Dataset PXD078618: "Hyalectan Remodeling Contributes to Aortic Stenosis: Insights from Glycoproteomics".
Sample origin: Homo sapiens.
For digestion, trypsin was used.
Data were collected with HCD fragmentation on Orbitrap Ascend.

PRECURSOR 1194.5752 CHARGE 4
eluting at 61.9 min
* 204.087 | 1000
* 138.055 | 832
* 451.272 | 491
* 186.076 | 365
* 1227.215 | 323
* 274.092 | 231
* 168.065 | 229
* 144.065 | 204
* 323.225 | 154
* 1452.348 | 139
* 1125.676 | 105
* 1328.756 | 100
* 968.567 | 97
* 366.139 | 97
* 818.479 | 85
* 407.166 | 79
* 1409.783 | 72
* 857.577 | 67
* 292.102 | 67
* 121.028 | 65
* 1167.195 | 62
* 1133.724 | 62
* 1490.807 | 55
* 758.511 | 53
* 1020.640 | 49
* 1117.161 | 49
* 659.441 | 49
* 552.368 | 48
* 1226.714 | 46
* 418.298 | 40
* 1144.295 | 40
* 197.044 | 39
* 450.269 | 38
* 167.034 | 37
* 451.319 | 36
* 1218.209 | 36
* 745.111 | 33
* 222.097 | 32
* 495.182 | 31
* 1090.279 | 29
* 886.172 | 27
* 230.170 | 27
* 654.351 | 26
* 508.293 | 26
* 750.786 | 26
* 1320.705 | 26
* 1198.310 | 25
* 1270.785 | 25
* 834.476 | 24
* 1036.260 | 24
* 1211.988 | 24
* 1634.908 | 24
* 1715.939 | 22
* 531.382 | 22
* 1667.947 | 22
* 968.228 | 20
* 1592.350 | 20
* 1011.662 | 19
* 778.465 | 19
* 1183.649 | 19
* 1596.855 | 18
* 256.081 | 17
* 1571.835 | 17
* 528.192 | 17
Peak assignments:
- y1, 451.319
- y2, 552.368
- b1, 418.298
- b2, 531.382
- b3, 659.441
- b4, 758.511
- b5, 857.577
- b6, 1020.640
- b7, 1133.724
- b8, 1270.785
- HexNAc fragment, 138.055
- HexNAc fragment, 144.065
- HexNAc-2H2O, 168.065
- HexNAc-H2O, 186.076
- HexNAc, 204.087
- NeuAc-H2O, 274.092
- NeuAc, 292.102
- HexHexNAc, 366.139
- Hex2HexNAc, 528.192
- Y0+++, 750.786
- Y1+++, 818.479
- Y2+++, 886.172
- Y0++, 1125.676
- Y1++, 1227.215
- Y2++, 1328.756
- Y3++, 1409.783
- Y4++, 1490.807
- Y5++, 1571.835
First choice: (tmtpro)-LLQVVYLHSNN(HexNAc7Hex5NeuAc1)ITK(tmtpro) via the M+2 peak
Probability correct: 0.90
Other contenders: n/a
PTMs: a TMTpro tag on the N-terminus, an N-glycan of composition HexNAc7Hex5NeuAc1 on N11 and a TMTpro tag on K14
Molecular formula: C188[13C]14H332N30[15N]4O95
Calculated mass: 4772.2544 Da
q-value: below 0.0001
From protein: Biglycan (BGN, P21810)
Position in protein: 301-314
Residues whose order the peaks leave open: S9-I12